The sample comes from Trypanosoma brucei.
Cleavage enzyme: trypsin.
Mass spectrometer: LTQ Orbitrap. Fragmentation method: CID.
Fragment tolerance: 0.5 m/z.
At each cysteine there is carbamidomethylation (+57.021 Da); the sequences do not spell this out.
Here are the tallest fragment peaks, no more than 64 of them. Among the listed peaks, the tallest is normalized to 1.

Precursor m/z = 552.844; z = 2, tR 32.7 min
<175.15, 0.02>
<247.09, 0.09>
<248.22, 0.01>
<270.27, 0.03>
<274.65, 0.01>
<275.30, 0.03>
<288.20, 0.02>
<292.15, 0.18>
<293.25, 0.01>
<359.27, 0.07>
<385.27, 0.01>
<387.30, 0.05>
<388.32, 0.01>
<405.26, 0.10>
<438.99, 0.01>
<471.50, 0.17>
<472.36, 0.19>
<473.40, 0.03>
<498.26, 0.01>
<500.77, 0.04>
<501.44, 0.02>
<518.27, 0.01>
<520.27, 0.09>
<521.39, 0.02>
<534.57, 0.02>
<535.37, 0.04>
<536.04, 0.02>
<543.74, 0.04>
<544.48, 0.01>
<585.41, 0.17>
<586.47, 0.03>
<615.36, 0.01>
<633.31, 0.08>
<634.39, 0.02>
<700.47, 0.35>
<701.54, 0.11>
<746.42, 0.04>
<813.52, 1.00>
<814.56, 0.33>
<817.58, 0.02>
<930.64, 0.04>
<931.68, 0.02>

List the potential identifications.
YKLDIIALR
Confidence: 99%

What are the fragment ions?
y1 at 175.15, y2 at 288.20, y3 at 359.27, y4 at 472.36, y5 at 585.41, y6 at 700.47, y7 at 813.52, y8(2+) at 471.50, b2 at 292.15, b3 at 405.26, b4 at 520.27, b5 at 633.31, b6 at 746.42, b7 at 817.58, b8 at 930.64, y2-H2O at 270.27, b2-NH3 at 275.30, b3-H2O at 387.30, b5-H2O at 615.36, y4 13C at 473.40, b4 13C at 521.39, y5 13C at 586.47, b5 13C at 634.39, y6 13C at 701.54, y7 13C at 814.56, b8 13C at 931.68

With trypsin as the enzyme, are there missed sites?
Count: 1. Location: after K2.

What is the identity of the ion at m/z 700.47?
m/z 700.47 is identified as y6, representing the last 6 residues (DIIALR), charge 1+.